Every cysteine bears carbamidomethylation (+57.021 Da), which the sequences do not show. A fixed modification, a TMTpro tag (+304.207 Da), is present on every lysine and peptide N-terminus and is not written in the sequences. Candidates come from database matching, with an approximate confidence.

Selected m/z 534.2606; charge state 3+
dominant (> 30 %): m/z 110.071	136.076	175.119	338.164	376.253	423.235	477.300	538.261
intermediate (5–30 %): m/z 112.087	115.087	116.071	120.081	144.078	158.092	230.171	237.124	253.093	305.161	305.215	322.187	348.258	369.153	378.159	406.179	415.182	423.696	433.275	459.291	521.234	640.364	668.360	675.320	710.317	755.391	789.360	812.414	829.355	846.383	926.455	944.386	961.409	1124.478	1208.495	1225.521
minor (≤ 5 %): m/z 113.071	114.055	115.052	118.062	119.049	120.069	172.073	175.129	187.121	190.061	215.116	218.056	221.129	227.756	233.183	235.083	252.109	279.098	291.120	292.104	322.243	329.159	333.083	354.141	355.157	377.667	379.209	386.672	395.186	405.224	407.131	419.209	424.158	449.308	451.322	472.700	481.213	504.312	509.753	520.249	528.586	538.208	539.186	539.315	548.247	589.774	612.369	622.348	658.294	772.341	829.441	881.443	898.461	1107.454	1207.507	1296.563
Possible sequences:
1. ATYDGNHDTFR (99%)
Modifications: only the fixed ones
Molecular formula: C63[13C]7H102N18[15N]2O23
Monoisotopic mass: 1599.7602 Da
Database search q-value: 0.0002
Measured neutral mass: 1599.760 Da
Order taken from the database: none
Fragment annotation: 110.071 = imm H, 112.087 = imm R-NH3, 120.081 = imm F, 136.076 = imm Y, 144.078 = int. GN-CO, 158.092 = y1-NH3, 172.073 = int. GN, 175.119 = y1, 252.109 = int. NH, 253.093 = int. HD, 279.098 = int. YD, 305.161 = y2-NH3, 305.215 = cleaved tag, 322.187 = y2, 329.159 = y5-H2O^2+, 338.164 = y5^2+, 348.258 = a1, 354.141 = int. HDT, 376.253 = b1, 386.672 = y6-NH3^2+, 395.186 = y6^2+, 405.224 = y3-H2O, 415.182 = y7-NH3^2+, 423.235 = y3, 423.696 = y7^2+, 424.158 = int. DGNH, 449.308 = a2, 459.291 = b2-H2O, 472.700 = y8-NH3^2+, 477.300 = b2, 481.213 = y8^2+, 520.249 = y4-H2O, 521.234 = y4-NH3, 528.586 = precursor-NH3^3+, 538.261 = y4, 589.774 = b8^2+, 612.369 = a3, 622.348 = b3-H2O, 640.364 = b3, 658.294 = y5-NH3, 675.320 = y5, 755.391 = b4, 772.341 = y6-NH3, 789.360 = y6, 812.414 = b5, 829.355 = y7-NH3, 846.383 = y7, 898.461 = a6, 926.455 = b6, 944.386 = y8-NH3, 961.409 = y8, 1107.454 = y9-NH3, 1124.478 = y9, 1207.507 = y10-H2O, 1208.495 = y10-NH3, 1225.521 = y10

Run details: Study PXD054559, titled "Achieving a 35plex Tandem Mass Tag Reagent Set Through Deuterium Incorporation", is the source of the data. This sample is of Homo sapiens origin. Recorded for this sample: material: cells. Protease for the digest: trypsin. The data were collected using HCD fragmentation.